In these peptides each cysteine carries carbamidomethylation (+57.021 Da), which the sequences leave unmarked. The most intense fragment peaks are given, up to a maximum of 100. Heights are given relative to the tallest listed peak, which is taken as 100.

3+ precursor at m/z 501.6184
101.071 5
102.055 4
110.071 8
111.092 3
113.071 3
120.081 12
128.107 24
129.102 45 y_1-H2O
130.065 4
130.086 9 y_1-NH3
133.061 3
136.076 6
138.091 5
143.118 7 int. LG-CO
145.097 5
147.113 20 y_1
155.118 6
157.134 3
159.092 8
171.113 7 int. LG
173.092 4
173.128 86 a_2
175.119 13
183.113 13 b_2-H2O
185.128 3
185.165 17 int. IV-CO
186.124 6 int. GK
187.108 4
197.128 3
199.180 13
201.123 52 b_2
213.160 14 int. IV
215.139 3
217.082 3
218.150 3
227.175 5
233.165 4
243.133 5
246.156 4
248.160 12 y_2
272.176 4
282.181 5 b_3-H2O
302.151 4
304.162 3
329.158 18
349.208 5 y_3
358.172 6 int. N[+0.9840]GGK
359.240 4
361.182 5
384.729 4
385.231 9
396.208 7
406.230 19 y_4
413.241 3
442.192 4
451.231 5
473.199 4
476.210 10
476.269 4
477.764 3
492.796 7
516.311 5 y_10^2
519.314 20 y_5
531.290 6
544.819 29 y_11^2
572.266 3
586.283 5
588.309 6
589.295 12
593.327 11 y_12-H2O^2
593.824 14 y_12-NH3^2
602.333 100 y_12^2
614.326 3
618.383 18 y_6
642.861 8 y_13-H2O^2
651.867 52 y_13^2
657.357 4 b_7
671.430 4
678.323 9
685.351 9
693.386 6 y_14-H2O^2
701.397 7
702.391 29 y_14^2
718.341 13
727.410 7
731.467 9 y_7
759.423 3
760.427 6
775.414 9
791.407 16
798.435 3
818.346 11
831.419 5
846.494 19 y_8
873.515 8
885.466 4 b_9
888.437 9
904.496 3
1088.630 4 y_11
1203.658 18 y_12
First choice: VTVN[+0.9840]GGKDIVLGTTK, very high
Modifications: deamidation on N4
Chemical formula: C65H115N17O23
Calculated mass: 1501.8352 Da
Intensity explained: 61%
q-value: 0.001
Observed mass: 1501.833 Da

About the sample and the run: The protease here was trypsin. Measured on Orbitrap Exploris 480 (HCD).